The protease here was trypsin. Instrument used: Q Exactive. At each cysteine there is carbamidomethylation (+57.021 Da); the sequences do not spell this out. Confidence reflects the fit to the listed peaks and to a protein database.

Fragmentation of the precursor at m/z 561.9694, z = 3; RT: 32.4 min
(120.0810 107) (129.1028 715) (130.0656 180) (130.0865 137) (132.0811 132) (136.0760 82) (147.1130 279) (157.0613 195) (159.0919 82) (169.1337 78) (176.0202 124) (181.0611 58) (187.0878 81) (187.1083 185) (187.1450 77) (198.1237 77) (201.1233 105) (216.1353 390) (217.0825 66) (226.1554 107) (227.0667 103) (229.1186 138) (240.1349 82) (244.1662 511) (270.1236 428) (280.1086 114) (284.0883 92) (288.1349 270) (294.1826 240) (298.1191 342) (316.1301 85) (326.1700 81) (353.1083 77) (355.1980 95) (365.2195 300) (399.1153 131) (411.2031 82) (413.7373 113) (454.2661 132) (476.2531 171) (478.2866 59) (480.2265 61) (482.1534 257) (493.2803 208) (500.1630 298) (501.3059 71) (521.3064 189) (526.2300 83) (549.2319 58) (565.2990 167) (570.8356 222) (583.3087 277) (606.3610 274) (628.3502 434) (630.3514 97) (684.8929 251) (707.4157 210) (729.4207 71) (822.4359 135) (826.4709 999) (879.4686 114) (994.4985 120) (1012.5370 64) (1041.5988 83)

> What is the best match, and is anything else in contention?
EWLDVSKPVEKEPK, probability 99%

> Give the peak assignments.
y1-18 129.1028
y1-17 130.0865
y1 147.1130
immonium W 159.0919
y3(2+) 187.1083
int SK-18 198.1237
int LD-28 201.1233
int SK 216.1353
y2-18 226.1554
int LD 229.1186
y2 244.1662
a2 288.1349
b2-18 298.1191
b2 316.1301
int PVE 326.1700
y3-18 355.1980
b3-18 411.2031
y7(2+) 413.7373
int KPVE 454.2661
y4 501.3059
y9(2+) 521.3064
b4-18 526.2300
y10(2+) 570.8356
int PVEKE 583.3087
y11(2+) 628.3502
y5 630.3514
y12(2+) 684.8929
y6 729.4207
y7 826.4709
y9 1041.5988
Probably mixed in: EDGDTLQAFK (2+, m/z 562.27): y2 294.1826, y3 365.2195, y4 493.2803, y5 606.3610, y6 707.4157, y7 822.4359